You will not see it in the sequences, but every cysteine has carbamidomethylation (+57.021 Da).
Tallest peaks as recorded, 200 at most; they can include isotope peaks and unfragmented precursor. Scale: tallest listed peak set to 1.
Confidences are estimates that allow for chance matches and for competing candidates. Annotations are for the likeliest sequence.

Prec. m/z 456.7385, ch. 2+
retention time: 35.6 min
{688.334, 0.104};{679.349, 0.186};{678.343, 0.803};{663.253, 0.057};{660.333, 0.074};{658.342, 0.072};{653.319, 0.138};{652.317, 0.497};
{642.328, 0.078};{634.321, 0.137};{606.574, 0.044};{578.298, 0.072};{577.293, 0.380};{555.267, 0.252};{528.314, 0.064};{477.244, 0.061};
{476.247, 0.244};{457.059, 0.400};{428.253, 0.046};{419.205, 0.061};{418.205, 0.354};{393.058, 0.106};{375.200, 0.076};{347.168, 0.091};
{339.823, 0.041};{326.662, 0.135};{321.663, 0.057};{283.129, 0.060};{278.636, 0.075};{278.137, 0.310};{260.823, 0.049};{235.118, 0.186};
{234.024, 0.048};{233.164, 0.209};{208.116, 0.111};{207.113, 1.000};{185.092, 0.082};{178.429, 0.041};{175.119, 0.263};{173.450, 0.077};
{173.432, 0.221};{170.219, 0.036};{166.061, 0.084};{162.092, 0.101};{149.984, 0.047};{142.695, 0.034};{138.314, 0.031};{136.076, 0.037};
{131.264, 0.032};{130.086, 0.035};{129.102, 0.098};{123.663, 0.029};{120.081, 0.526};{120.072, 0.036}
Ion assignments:
- 175.12: y1 +R
- 347.17: y3 +GD
- 418.21: y4 +A
- 555.27: y5 +H
- 278.14: y5^2+
- 652.32: y6 +P
- 326.66: y6^2+
- 233.16: a2
- 120.08: immonium F
- 278.64: y5^2+ iso1
- 419.21: y4 iso1
- 653.32: y6 iso1
ID: FLPHAGDR (0.99)
Elemental formula: C41H61N13O11
Cleavages seen: 5 of 7
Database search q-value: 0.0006
Species: Mus musculus
Residues the ladder does not order: F1-L2, G6-D7

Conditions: Sampled organism(s): Mus musculus. Immunoprecipitation of SLX/SLXL1 from mouse testis lysate followed by mass spectrometry. Testes from wild type, Slx knockout, Slxl1 knockout and double knockout males were compared to identify interacting proteins. Conditions of this sample: material: testis lysate; treatment: SLX/SLXL1 antibody immunoprecipitation. The protease here was trypsin. Fragmentation type: HCD.